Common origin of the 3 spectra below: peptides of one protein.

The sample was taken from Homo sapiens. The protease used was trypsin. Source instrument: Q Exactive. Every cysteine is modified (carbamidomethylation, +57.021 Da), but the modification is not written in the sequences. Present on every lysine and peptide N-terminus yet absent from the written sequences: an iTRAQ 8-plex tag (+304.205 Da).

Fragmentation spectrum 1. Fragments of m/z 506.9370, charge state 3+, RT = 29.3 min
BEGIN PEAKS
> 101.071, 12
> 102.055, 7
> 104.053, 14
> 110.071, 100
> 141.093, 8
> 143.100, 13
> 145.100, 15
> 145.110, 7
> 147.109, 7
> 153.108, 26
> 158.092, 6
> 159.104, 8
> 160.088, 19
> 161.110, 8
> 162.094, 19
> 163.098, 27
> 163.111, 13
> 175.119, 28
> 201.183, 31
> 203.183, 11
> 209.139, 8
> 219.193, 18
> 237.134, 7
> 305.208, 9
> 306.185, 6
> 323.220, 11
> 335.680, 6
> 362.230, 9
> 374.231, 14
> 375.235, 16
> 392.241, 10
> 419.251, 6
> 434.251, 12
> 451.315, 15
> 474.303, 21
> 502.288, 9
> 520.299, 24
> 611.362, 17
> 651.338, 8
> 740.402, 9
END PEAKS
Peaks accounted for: 175.119 is y1 +R | 375.235 is y3 +SL | 474.303 is y4 +V | 611.362 is y5 +H | 306.185 is y5++ | 740.402 is y6 +E | 392.241 is b1 +S | 520.299 is b2 +Q | 651.338 is b3 +M | 158.092 is y1-NH3 | 502.288 is b2-H2O | 209.139 is internal-HV-CO | 237.134 is internal-HV | 101.071 is imm. Q | 102.055 is imm. E | 104.053 is imm. M | 110.071 is imm. H
Proposed peptides:
1. SQMQEHVSLR (confidence 99%)

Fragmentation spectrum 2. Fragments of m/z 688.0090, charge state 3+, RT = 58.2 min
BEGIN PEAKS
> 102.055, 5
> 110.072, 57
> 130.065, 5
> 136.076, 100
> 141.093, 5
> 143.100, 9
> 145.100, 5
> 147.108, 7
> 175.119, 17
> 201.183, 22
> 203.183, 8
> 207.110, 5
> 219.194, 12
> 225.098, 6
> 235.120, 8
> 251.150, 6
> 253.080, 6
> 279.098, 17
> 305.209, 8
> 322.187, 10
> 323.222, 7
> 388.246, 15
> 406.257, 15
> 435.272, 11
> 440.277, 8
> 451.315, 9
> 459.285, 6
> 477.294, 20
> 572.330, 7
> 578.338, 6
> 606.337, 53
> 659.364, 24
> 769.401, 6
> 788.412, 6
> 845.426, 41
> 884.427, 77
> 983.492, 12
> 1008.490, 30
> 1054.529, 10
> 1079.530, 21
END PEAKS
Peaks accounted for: 175.119 is y1 +R | 322.187 is y2 +F | 435.272 is y3 +L | 572.330 is y4 +H | 659.364 is y5 +S | 788.412 is y6 +E | 845.426 is y7 +G | 1008.490 is y8 +Y | 1079.530 is y9 +A | 406.257 is b1 +T | 477.294 is b2 +A | 606.337 is b3 +E | 769.401 is b4 +Y | 884.427 is b5 +D | 983.492 is b6 +V | 1054.529 is b7 +A | 459.285 is b2-H2O | 578.338 is a3 | 225.098 is internal-SH | 251.150 is internal-HL | 279.098 is internal-YD | 102.055 is imm. E | 110.072 is imm. H | 136.076 is imm. Y
Proposed peptides:
1. TAEYDVAYGESHLFR (confidence 99%)

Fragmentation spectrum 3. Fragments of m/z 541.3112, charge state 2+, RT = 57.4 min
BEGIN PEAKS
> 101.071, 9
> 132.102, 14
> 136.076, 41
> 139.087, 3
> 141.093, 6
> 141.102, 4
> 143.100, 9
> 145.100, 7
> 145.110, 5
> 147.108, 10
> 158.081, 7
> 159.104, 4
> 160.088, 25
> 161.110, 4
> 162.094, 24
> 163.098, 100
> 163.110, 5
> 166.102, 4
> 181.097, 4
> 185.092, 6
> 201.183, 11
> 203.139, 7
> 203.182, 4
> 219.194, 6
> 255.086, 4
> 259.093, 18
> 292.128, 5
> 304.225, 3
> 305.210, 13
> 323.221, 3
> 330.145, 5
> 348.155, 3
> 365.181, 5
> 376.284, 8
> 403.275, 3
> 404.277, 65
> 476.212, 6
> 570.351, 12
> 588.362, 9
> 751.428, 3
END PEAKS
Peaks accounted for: 132.102 is y1 +L | 203.139 is y2 +A | 404.277 is b1 +V | 588.362 is b3 +PS | 751.428 is b4 +Y | 570.351 is b3-H2O | 376.284 is a1 | 330.145 is internal-PSY-H2O | 348.155 is internal-PSY | 476.212 is internal-PSYQ | 101.071 is imm. Q | 136.076 is imm. Y | 305.210 is intact tag
Proposed peptides:
1. VPSYQAL (confidence 95%)

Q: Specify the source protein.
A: Collagen alpha-1(VI) chain (COL6A1, P12109).

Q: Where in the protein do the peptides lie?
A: SQMQEHVSLR (668-677), TAEYDVAYGESHLFR (991-1005), VPSYQAL (1006-1012).

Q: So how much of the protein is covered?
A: The protein has 1028 residues and they cover 32 of them (3%).